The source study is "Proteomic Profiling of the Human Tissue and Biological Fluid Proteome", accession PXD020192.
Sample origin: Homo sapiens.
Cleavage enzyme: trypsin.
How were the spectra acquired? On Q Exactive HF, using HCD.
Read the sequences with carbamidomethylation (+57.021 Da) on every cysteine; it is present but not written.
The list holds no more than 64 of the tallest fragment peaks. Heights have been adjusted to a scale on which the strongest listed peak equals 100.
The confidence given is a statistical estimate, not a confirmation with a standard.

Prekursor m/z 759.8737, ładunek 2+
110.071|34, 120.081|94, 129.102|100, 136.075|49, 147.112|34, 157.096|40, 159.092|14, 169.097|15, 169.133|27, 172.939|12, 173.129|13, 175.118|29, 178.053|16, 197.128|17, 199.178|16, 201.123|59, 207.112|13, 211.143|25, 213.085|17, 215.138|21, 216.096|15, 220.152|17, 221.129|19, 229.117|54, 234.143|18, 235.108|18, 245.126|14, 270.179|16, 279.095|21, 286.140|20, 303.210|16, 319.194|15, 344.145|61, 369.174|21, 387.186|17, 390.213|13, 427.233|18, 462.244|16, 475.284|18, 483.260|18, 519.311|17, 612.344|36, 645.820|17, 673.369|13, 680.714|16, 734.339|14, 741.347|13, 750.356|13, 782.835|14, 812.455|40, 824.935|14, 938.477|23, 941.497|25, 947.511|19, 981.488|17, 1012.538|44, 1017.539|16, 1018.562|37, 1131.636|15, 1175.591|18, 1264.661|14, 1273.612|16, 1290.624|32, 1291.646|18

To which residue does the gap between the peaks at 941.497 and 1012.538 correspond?
Gap 71.041: alanine (A), residue mass 71.037.

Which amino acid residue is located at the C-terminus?
Lysine, i.e. K.

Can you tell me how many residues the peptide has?
13 residues.

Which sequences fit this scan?
#1 VEDYAETVHQLSK (confidence 99%)

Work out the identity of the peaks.
147.112 → y1
234.143 → y2
475.284 → y4
612.344 → y5
812.455 → y7
941.497 → y8
1012.538 → y9
1175.591 → y10
1290.624 → y11
645.820 → y11^2
229.117 → b2
344.145 → b3
129.102 → y1-H2O
462.244 → y8-H2O^2
1273.612 → y11-NH3
201.123 → a2
110.071 → imm(H)
136.075 → imm(Y)